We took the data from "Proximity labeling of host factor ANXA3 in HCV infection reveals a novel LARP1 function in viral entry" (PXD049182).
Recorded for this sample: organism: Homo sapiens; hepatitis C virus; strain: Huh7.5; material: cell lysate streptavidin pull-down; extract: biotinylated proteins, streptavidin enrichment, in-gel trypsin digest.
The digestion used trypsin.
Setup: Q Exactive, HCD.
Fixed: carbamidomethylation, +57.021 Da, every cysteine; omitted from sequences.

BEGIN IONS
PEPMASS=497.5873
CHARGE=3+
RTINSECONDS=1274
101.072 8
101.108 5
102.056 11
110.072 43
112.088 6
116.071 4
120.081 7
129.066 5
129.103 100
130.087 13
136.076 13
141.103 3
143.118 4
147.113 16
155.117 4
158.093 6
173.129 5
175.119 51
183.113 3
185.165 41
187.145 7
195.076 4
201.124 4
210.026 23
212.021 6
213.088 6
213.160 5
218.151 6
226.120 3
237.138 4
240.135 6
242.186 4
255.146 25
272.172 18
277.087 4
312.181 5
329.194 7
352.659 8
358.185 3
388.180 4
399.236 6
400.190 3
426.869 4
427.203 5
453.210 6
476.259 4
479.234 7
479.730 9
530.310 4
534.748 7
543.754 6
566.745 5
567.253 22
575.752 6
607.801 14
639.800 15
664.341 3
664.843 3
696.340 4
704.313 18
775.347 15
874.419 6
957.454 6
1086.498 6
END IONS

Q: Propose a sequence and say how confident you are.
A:
1. VLKEM[+15.9949]VAHNYDR (99%)

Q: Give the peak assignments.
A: 175.12 [y1] | 110.07 [immonium H] | 185.17 [a2] | 567.25 [y4] | 704.31 [y5] | 775.35 [y6] | 639.80 [y10²⁺] | 607.80 [y10-CH4SO²⁺] | 136.08 [immonium Y] | 102.06 [immonium E] | 352.66 [y5²⁺] | 112.09 [immonium R-NH3] | 453.21 [y3] | 158.09 [y1-NH3] | 575.75 [y9²⁺] | 543.75 [y9-CH4SO²⁺] | 957.45 [y8-CH4SO] | 1086.50 [y9-CH4SO] | 874.42 [y7] | 566.75 [y9-H2O²⁺] | 213.16 [b2] | 427.20 [y10³⁺ isotope] | 101.11 [immonium K] | 388.18 [y6²⁺] | 696.34 [y11²⁺] | 426.87 [y10³⁺] | 664.84 [y11-CH4SO²⁺ isotope] | 664.34 [y11-CH4SO²⁺]